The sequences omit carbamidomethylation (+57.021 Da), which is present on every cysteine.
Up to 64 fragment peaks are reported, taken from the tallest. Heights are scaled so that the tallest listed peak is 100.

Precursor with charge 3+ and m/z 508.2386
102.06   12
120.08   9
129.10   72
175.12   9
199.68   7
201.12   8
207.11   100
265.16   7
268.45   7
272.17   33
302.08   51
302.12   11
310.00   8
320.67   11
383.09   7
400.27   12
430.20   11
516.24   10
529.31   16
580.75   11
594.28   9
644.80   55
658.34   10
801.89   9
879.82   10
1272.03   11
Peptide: SFKEDEEEEKPR [very high]
Modified residues: none; Chemical formula: C64H99N17O26; Calculated monoisotopic mass: 1521.6947 Da; Precursor error: -0.5 ppm; Matched intensity: 57%; Backbone bonds with an ion: 7 of 11; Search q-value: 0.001; Precursor neutral mass: 1521.694 Da
Fragment ions: immonium E at 102.06 | immonium F at 120.08 | y1 at 175.12 | a2 at 207.11 | y4++ at 265.16 | y2 at 272.17 | y5-H2O++ at 320.67 | y3 at 400.27 | y10+++ at 430.20 | y8++ at 516.24 | y4 at 529.31 | y9++ at 580.75 | y10++ at 644.80

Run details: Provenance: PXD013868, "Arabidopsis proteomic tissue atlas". Taxonomy: Arabidopsis thaliana. Proteins were subjected to digestion with trypsin. Instrument and fragmentation method: Q Exactive HF, HCD.